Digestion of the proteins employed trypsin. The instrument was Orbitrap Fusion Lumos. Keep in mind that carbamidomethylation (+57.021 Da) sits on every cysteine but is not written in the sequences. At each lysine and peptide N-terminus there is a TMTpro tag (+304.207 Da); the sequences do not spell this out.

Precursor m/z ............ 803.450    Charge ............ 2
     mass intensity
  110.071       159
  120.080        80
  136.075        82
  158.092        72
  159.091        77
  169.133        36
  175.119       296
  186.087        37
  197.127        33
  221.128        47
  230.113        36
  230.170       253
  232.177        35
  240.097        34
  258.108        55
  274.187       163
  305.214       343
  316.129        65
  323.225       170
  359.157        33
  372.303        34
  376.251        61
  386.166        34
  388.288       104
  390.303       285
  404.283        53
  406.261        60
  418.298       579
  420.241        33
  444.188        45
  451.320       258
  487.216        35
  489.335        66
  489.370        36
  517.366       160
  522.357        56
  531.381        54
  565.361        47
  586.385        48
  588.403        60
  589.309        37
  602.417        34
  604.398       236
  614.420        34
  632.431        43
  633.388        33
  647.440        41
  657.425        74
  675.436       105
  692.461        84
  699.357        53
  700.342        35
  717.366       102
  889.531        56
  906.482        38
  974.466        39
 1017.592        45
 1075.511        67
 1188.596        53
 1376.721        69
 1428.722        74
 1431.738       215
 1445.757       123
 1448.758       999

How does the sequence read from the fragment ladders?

Precursor record: m/z 803.450 | charge 2+ | neutral mass 1604.885 Da.

The y ions, taken from the C-terminus, build up from water plus a proton (19.018):
y1 175.119: +156.101 = R
y2 274.187: +99.068 = V
y4 589.309: +315.122 = possibly E + W
y5 717.366: +128.057 = Q
y7 974.466: +257.100 = possibly A + W, or C(+57.02) + P, or E + Q
y8 1075.511: +101.045 = T
y9 1188.596: +113.085 = L/I
From the final y ion to the full peptide (MH+): 417.30 = L/I with the terminal +304.21

b series | from N-terminus | start H+ (1.007):
b1 418.298: +417.291 = L/I with the terminal +304.21
b2 531.381: +113.083 = L/I
b3 632.431: +101.050 = T
b5 889.531: +257.100 = possibly A + W, or C(+57.02) + P, or E + Q
b6 1017.592: +128.061 = Q

Combined: LLT[257.100]Q[315.122]VR. These steps give only the mass of each gap. I and L are not distinguished.

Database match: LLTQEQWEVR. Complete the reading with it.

- QE: calculated 257.101, observed 257.100
- WE: calculated 315.122, observed 315.122
Peptide mass: 1604.885 Da (calculated).

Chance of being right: 0.99
Assigned peaks: 158.09: y1-NH3, 159.09: imm(W), 175.12: y1, 274.19: y2, 305.21: whole tag, 359.16: TQE internal, 386.17: QEQ internal, 390.30: a1, 418.30: b1, 444.19: EQW internal, 487.22: TQEQ internal, 531.38: b2, 589.31: y4, 614.42: b3-H2O, 632.43: b3, 699.36: y5-H2O, 700.34: y5-NH3, 717.37: y5, 889.53: b5, 974.47: y7, 1017.59: b6, 1075.51: y8, 1188.60: y9